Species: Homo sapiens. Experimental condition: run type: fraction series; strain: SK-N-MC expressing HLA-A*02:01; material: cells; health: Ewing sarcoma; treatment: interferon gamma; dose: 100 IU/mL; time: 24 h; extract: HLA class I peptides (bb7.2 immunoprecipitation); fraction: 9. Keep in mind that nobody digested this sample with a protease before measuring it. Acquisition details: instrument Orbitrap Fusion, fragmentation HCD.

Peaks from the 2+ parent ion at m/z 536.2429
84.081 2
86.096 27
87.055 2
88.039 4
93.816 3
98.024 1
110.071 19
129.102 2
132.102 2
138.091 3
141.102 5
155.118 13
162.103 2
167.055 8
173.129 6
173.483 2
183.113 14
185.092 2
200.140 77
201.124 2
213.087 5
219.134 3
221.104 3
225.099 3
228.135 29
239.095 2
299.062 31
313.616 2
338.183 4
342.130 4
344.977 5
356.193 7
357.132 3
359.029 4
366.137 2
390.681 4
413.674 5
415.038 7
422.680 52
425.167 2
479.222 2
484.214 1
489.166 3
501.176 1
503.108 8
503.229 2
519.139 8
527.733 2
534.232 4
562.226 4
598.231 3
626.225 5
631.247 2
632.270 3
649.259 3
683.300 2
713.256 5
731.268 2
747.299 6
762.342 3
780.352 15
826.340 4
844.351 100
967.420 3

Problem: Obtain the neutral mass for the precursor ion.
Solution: 1070.471 Da [(m/z − 1.00728) × 2].

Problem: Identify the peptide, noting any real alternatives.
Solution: NLPDEM[+15.9949]HSL
Reliability: 99%

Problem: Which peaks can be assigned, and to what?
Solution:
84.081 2 ?
86.096 27 L/I immonium
87.055 2 a1
88.039 4 D immonium
93.816 3 ?
98.024 1 ?
110.071 19 H immonium
129.102 2 ?
132.102 2 y1
138.091 3 ?
141.102 5 ?
155.118 13 ?
162.103 2 ?
167.055 8 ?
173.129 6 ?
173.483 2 ?
183.113 14 ?
185.092 2 int(PD-CO)
200.140 77 a2
201.124 2 y2-H2O
213.087 5 int(PD)
219.134 3 y2
221.104 3 ?
225.099 3 int(HS)
228.135 29 b2
239.095 2 ?
299.062 31 ?
313.616 2 ?
338.183 4 y3-H2O
342.130 4 int(PDE)
344.977 5 ?
356.193 7 y3
357.132 3 ?
359.029 4 ?
366.137 2 ?
390.681 4 y7-CH4SO++
413.674 5 y7-H2O++
415.038 7 ?
422.680 52 y7++
425.167 2 ?
479.222 2 y8++
484.214 1 ?
489.166 3 int(PDEM[+15.9949])
501.176 1 int(EM[+15.9949]HS)
503.108 8 ?
503.229 2 y4
519.139 8 ?
527.733 2 parent-NH3++
534.232 4 ?
562.226 4 ?
598.231 3 ?
626.225 5 int(PDEM[+15.9949]H)
631.247 2 ?
632.270 3 y5
649.259 3 ?
683.300 2 y6-CH4SO
713.256 5 int(PDEM[+15.9949]HS)
731.268 2 ?
747.299 6 y6
762.342 3 ?
780.352 15 y7-CH4SO
826.340 4 y7-H2O
844.351 100 y7
967.420 3 ?

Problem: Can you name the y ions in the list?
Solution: y1, y2, y3, y4, y5, y6, y7 and y8.

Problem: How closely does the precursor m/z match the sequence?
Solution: The calculated value is m/z 536.2424, and the resulting error is +0.9 ppm.

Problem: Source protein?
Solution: TATA box-binding protein-associated factor RNA polymerase I subunit B (TAF1B, Q53T94), residues 316 to 324.

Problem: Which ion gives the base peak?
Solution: m/z 844.351 represents y7, namely the last 7 residues (PDEMHSL), charge 1+.